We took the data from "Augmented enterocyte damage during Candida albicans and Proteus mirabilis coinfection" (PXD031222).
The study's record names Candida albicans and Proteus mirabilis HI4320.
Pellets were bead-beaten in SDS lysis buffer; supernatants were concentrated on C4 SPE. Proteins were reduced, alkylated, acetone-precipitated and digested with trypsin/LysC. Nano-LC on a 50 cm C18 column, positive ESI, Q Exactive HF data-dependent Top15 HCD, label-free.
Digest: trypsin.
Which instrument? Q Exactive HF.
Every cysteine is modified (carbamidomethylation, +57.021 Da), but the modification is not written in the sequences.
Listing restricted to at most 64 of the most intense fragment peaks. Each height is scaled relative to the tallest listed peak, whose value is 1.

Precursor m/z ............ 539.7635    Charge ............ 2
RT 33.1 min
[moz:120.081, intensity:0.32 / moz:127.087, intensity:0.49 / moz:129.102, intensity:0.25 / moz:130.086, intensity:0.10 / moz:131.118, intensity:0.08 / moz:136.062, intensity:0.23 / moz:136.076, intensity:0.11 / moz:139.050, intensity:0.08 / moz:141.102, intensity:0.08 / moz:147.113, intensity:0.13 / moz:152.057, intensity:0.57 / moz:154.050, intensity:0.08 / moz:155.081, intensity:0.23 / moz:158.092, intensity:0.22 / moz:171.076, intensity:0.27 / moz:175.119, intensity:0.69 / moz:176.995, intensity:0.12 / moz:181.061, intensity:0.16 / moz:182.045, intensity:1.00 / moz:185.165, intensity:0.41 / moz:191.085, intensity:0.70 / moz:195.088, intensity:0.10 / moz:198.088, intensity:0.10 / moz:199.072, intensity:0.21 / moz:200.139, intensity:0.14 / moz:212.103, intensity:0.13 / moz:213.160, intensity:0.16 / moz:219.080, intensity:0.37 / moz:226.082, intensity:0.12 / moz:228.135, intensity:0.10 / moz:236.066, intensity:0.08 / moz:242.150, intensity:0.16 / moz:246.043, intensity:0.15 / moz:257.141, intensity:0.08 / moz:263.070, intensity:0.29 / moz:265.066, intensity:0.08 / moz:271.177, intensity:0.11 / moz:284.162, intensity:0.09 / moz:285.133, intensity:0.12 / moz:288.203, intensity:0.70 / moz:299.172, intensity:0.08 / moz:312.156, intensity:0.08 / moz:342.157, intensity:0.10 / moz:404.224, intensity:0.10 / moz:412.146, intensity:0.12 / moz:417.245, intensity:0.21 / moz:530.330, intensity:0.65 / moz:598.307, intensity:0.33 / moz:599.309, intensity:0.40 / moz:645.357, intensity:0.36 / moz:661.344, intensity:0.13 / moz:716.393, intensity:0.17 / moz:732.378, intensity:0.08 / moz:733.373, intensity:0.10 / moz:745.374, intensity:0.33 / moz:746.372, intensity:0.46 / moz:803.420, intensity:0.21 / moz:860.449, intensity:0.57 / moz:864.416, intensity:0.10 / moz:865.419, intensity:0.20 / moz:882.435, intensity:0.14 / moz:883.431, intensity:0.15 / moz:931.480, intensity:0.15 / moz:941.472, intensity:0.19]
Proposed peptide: M[Oxidation]AGSADIEIR - near certain
Elemental formula: C43H75N13O17S; Calculated mass: 1077.5125 Da; Backbone bonds with an ion: 9 of 9; Source protein: Phosphoheptose isomerase (gmhA, B4EUT1); Residues: 152-161; Species: Proteus mirabilis; Precursor neutral mass: 1077.512 Da
Explained peaks:
- b2-CH4SO, 155.081
- y1-NH3, 158.092
- y1, 175.119
- a2, 191.085
- b3-CH4SO, 212.103
- b2, 219.080
- y2-NH3, 271.177
- y2, 288.203
- y3, 417.245
- y4, 530.330
- y5, 645.357
- y6, 716.393
- y7, 803.420
- y8, 860.449
- y9, 931.480
Looks chimeric with: DM[Oxidation]LQAGVHFGHQTR, 3+, precursor 538.26. Ions: b2 263.070, y3 404.224, y5 598.307, y6 745.374, y7 882.435